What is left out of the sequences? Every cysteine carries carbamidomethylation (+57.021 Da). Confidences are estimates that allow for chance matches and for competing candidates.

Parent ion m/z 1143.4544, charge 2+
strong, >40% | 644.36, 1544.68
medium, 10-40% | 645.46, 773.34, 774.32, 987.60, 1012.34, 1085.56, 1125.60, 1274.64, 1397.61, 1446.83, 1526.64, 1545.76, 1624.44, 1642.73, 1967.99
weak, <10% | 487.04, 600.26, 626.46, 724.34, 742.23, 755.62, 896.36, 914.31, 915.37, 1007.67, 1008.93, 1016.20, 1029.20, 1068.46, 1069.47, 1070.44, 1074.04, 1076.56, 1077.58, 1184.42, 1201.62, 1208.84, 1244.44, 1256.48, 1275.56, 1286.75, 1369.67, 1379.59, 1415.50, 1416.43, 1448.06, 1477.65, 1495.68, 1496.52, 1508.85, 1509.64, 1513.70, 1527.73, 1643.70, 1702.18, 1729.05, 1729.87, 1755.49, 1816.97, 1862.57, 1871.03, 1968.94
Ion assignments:
mz,ion
644.36,y6+
773.34,y7+ +E
987.60,y9+ +TL
1274.64,y12+ +GDD
1446.83,y14+ +GD
1029.20,y20++
1012.34,b11+
1184.42,b13+ +GD
1513.70,b16+ +DTL
1642.73,b17+ +E
1967.99,b20+ +PLD
626.46,y6-H2O+
1085.56,y10-NH3+
1816.97,y18-H3PO4+
742.23,b9-H3PO4+
914.31,b11-H3PO4+
1201.62,b14-H3PO4+
1415.50,b16-H3PO4+
1495.68,b16-H2O+
1544.68,b17-H3PO4+
1624.44,b17-H2O+
645.46,y6+ isotope
774.32,y7+ isotope
915.37,b11-H3PO4+ isotope
1275.56,y12+ isotope
1416.43,b16-H3PO4+ isotope
1496.52,b16-H2O+ isotope
1545.76,b17-H3PO4+ isotope
1643.70,b17+ isotope
Proposed sequence: GTAAADAS[+79.9663]DGDGDDTLEPLDGSR
Probability correct: 90%
Close rivals: GT[+79.9663]AAADASDGDGDDTLEPLDGSR 5%
The doubt is over which residue is modified.
PTMs: phosphorylation on S8 | Formula: C86H137N26O45P | Cleavages seen: 8 of 22 | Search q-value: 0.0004 | Order taken from the database: G1-A3, A4-D9, G10-D11, G12-D13, T15-L16, P18-D20, G21-R23

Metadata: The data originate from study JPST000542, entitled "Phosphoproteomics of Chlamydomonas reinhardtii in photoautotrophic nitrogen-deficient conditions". The study asks which phosphorylation events depend on the kinase TAR1 in Chlamydomonas reinhardtii under photoautotrophic nitrogen-deficient conditions with air containing 5% CO2. Wild type, the tar1-1 mutant and a third line (C1, probably a complemented line) were sampled at 0, 0.5 and 6 h, with four replicates each, for phosphoproteomics. The sample: organism: Chlamydomonas reinhardtii; material: cells; genotype: wild type; medium: photoautotrophic, nitrogen-deficient, air with 5% CO2. Digestion was done with trypsin. Data acquired on LTQ Orbitrap. Fragment tolerance: 0.5 m/z.